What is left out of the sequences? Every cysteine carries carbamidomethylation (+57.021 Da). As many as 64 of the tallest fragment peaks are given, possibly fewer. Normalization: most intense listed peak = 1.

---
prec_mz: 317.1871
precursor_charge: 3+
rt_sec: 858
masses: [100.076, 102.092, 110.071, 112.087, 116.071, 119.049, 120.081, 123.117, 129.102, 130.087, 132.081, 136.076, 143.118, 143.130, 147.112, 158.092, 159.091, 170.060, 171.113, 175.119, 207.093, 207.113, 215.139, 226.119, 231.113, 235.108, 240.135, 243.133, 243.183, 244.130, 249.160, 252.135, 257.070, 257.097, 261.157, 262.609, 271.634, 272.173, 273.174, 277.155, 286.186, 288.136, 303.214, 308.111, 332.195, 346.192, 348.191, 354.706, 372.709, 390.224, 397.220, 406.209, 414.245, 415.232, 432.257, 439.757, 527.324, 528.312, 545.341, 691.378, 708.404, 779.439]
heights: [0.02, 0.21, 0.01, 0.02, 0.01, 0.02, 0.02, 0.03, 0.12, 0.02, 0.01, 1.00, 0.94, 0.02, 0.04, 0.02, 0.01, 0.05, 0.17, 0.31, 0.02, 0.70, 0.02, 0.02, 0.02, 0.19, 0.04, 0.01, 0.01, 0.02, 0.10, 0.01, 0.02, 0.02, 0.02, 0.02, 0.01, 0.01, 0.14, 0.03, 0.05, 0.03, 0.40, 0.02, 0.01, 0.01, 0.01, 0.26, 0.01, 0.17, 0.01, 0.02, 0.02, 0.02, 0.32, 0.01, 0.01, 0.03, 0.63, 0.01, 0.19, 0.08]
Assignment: AVAYLEKR, 99%
Modifications: none | Elemental formula: C43H72N12O12 | Monoisotopic mass: 948.5393 Da | Precursor mass error: +0.2 ppm | Explained intensity: 86% | Cleavages seen: 7 of 7 | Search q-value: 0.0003 | Order not shown by the fragments: none
Matched peaks: Imm-R-NH3 at 112.087; Imm-Y at 136.076; a(2) at 143.118; y(1)-NH3 at 158.092; b(2) at 171.113; y(1) at 175.119; internal AY-CO at 207.113; internal LE-CO at 215.139; internal AY at 235.108; internal LE at 243.133; internal YL-CO at 249.160; y(4)^2+ at 273.174; internal YL at 277.155; y(2)-NH3 at 286.186; y(2) at 303.214; y(5)-NH3^2+ at 346.192; internal AYL at 348.191; y(5)^2+ at 354.706; y(6)^2+ at 390.224; y(3)-H2O at 414.245; y(3)-NH3 at 415.232; y(3) at 432.257; y(7)^2+ at 439.757; y(4)-NH3 at 528.312; y(4) at 545.341; y(5)-NH3 at 691.378; y(5) at 708.404; y(6) at 779.439

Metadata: Sample species: Salmo salar. Recorded for this sample: material: blood serum. The proteins underwent trypsin digestion. How were the spectra acquired? On Q Exactive, using HCD.